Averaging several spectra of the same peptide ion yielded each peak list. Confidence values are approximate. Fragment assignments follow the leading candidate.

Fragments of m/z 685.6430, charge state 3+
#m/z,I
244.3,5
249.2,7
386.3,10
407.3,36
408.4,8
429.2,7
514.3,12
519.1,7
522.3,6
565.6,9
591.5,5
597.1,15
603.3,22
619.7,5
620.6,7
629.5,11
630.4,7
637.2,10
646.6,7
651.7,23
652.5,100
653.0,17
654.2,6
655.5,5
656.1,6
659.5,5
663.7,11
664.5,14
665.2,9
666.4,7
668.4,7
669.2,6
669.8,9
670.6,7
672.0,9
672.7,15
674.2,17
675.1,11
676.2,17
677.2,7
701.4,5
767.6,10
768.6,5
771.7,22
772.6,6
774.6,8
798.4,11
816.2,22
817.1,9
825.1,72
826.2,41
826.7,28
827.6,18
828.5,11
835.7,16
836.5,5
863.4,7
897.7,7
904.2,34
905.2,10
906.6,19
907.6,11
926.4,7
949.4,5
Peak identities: y2 (244.3), b2 (249.2), b3 (386.3), y3 (407.3), y3 isotope (408.4), b4 (514.3), y4 (522.3), b8(2+) (565.6), y9(2+) (597.1), y13(3+) (603.3), b9(2+) (629.5), b14(3+) (637.2), b11(2+) (767.6), y11(2+) (771.7), y6 (798.4), b12(2+) (825.1), y12(2+) (835.7), b6 (863.4), y13(2+) (904.2), b13(2+) (906.6), y7 (926.4)
Proposed peptide: Q[Gln->pyro-Glu]HHQWYHEKFEDYPK
Confidence: almost certain
Other candidates: n/a
Elemental formula: C97H123N25O26
Calculated monoisotopic mass: 2053.9071 Da
Intensity explained: 39%
Residues the ladder does not order: Q1-H2, W5-Y6, H7-E8, F10-E11

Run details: Species sampled: Rattus norvegicus. Fragmentation was done with CID. Fragment masses are of low resolution, good to about 0.5 m/z.